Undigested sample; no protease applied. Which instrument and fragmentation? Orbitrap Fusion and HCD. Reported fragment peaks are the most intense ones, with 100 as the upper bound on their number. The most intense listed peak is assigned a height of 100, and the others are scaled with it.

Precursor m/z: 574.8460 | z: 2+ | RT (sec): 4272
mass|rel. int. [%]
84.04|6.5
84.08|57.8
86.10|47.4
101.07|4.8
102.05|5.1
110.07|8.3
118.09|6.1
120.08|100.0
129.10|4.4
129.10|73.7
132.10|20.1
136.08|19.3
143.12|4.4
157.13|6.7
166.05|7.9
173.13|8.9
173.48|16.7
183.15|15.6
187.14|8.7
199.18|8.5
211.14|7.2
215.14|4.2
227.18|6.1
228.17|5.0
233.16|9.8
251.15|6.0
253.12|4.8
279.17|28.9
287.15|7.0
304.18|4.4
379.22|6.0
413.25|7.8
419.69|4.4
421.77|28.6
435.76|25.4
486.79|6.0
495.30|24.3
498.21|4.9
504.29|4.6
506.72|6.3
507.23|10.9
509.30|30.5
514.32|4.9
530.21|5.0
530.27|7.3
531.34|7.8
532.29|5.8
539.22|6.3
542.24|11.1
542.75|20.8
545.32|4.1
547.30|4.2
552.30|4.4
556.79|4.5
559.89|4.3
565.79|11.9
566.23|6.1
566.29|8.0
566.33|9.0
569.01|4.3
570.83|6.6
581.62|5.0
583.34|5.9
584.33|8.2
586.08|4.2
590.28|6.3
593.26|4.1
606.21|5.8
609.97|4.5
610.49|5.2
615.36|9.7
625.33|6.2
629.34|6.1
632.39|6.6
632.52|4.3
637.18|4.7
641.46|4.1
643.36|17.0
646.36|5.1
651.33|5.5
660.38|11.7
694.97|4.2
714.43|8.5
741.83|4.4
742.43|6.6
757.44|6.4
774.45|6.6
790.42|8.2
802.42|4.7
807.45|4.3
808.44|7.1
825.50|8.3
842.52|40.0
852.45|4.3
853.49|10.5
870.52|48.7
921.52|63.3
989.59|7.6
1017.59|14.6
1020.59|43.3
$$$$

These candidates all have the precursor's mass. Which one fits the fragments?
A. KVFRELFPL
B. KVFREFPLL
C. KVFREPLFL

C - KVFREPLFL. Series b and y, matched ions: 9 for A, 10 for B and 14 for C.

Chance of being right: 0.99
Assigned peaks:
y1	132.10
y2	279.17
y6	774.45
y7	921.52
y8	1020.59
b2	228.17
b4	531.34
b5	660.38
b6	757.44
b6²⁺	379.22
b7	870.52
b7²⁺	435.76
b8	1017.59
b8²⁺	509.30
b2-NH3	211.14
b4-NH3	514.32
b5-NH3	643.36
b7-NH3	853.49
a5	632.39
a7	842.52
a8	989.59
precursor-NH3²⁺	566.33
FR internal	304.18
FREP internal	530.27
VFRE internal	532.29
immonium E-H2O	84.04
immonium K-NH3	84.08
immonium L/I	86.10
immonium E	102.05
immonium F	120.08